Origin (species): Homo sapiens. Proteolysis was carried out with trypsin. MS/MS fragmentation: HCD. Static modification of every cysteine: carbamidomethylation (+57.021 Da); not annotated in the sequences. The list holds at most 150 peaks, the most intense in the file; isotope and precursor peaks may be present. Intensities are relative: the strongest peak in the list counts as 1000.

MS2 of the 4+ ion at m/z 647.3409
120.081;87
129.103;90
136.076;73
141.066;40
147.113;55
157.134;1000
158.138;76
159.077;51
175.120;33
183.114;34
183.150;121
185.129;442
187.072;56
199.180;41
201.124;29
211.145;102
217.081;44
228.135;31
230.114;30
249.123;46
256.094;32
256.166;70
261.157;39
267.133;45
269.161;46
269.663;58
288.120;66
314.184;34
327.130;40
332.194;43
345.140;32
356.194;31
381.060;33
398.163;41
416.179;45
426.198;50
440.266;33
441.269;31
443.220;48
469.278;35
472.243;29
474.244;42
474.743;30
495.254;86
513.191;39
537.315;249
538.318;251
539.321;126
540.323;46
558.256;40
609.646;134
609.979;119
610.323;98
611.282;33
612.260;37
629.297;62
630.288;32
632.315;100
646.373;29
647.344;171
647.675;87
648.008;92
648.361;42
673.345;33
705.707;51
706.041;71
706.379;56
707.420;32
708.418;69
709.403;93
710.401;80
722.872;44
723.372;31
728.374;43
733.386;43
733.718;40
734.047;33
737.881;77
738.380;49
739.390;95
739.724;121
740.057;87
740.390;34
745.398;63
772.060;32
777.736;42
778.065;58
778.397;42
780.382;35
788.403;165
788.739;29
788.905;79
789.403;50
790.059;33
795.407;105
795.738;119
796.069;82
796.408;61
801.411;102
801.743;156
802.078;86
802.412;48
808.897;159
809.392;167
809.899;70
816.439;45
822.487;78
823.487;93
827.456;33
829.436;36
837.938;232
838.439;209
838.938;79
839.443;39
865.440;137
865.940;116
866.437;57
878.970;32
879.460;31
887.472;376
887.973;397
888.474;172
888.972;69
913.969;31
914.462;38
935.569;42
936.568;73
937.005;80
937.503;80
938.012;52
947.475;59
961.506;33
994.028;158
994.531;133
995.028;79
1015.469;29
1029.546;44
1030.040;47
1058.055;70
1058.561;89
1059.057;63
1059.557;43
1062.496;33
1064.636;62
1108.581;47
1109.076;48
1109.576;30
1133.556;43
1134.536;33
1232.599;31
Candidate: AIADTGANVVVTGGKVADMALHYANK 99%
Mods: none
Calculated mass: 2585.3272 Da
Mass error: +2.8 ppm
Share of listed intensity explained: 60%
Protein: T-complex protein 1 subunit theta (CCT8, P50990)
Protein positions: 282-307
Residues the ladder does not order: A1-I2, G13-D18
Marked peaks: a(2) at 157.134, b(2) at 185.129, y(17)(2+) isotope at 887.973, y(17)(2+) at 887.472, y(16)(2+) at 837.938, y(16)(2+) isotope at 838.439, y(17)(2+) 2nd isotope at 888.474, parent(4+) at 647.344, y(15)(2+) at 788.403, y(19)(2+) at 994.028, y(24)(3+) isotope at 801.743, y(19)(2+) isotope at 994.531, y(22)(3+) isotope at 739.724, b(9)-H2O at 795.407, y(24)(3+) at 801.411, y(5) at 632.315, y(22)(3+) at 739.390, y(1)-H2O at 129.103, y(21)(2+) isotope at 1058.561, y(22)(3+) 2nd isotope at 740.057, y(4) at 495.254, y(24)(3+) 2nd isotope at 802.078, y(18)(2+) at 937.005, y(18)(2+) isotope at 937.503, y(16)(2+) 2nd isotope at 838.938, y(15)(2+) isotope at 788.905, y(19)(2+) 2nd isotope at 995.028, y(14)(2+) at 737.881, a(2) isotope at 158.138, immonium Y at 136.076, y(21)(3+) isotope at 706.041, y(21)(2+) at 1058.055, b(3) at 256.166, y(17)(2+) 3rd isotope at 888.972, internal ADT at 288.120, y(6) at 745.398, y(21)(2+) 2nd isotope at 1059.057, b(9)-H2O isotope at 796.408, y(8) at 947.475, y(23)(3+) isotope at 778.065, internal AD at 187.072, y(21)(3+) 2nd isotope at 706.379, y(1) at 147.113, y(18)(2+) 2nd isotope at 938.012, y(21)(3+) at 705.707, internal TG at 159.077, y(15)(2+) 2nd isotope at 789.403, y(14)(2+) isotope at 738.380, y(22)(2+) isotope at 1109.076, y(24)(3+) 3rd isotope at 802.412, y(22)(2+) at 1108.581, y(20)(2+) isotope at 1030.040, y(7) at 816.439, y(20)(2+) at 1029.546, internal DT at 217.081, y(3) at 332.194, y(6)-NH3 at 728.374, y(21)(2+) 3rd isotope at 1059.557, y(23)(3+) 2nd isotope at 778.397, y(23)(3+) at 777.736, y(8)(2+) at 474.244, internal TG-H2O at 141.066, y(2) at 261.157, y(16)(2+) 3rd isotope at 839.443, y(22)(3+) 3rd isotope at 740.390, internal VT-H2O at 183.114, y(3)-H2O at 314.184, internal ADTG at 345.140, y(22)(2+) 2nd isotope at 1109.576, y(8)(2+) isotope at 474.743, internal TGA at 230.114, internal VT at 201.124, b(5) at 472.243